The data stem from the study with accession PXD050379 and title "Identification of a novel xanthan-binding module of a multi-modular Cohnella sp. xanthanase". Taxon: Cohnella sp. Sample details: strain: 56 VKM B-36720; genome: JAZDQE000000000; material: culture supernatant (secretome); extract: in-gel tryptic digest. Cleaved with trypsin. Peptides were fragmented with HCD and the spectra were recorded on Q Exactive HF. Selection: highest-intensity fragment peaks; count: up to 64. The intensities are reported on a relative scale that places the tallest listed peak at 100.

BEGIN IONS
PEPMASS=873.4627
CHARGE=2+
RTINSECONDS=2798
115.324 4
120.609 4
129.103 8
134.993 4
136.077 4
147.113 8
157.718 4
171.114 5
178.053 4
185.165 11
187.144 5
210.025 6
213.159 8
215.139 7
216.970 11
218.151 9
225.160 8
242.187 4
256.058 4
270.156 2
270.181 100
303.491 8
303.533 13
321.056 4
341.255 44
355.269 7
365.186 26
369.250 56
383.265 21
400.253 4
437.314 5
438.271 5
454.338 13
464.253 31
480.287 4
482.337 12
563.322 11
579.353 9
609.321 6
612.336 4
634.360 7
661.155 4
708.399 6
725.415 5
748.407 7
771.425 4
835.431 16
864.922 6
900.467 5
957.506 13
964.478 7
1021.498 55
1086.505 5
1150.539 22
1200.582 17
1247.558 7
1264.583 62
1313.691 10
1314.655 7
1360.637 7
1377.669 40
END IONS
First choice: VGIVINEGESNAVVM[Oxidation]AK
Confidence in the match: confident, 99%
Close rivals: nothing close
Modifications: oxidation on M15
Error: +4.5 ppm
Matched intensity: 80%
From protein: ABC transporter substrate-binding protein (KB449_26775, A0ABT6TNZ4)
Identified fragments:
* 129.103 = a2
* 147.113 = y1
* 171.114 = int(GI)
* 185.165 = int(IV-CO)
* 213.159 = int(IV)
* 218.151 = y2
* 242.187 = a3
* 270.181 = b3
* 341.255 = a4
* 365.186 = y3
* 369.250 = b4
* 383.265 = int(GIVI)
* 400.253 = y4-CH4SO
* 454.338 = a5
* 464.253 = y4
* 482.337 = b5
* 563.322 = y5
* 579.353 = b6-NH3
* 634.360 = y6
* 708.399 = b7-NH3
* 725.415 = b7
* 748.407 = y7
* 835.431 = y8
* 957.506 = y10-CH4SO
* 964.478 = y9
* 1021.498 = y10
* 1150.539 = y11
* 1200.582 = y12-CH4SO
* 1247.558 = y12-NH3
* 1264.583 = y12
* 1360.637 = y13-NH3
* 1377.669 = y13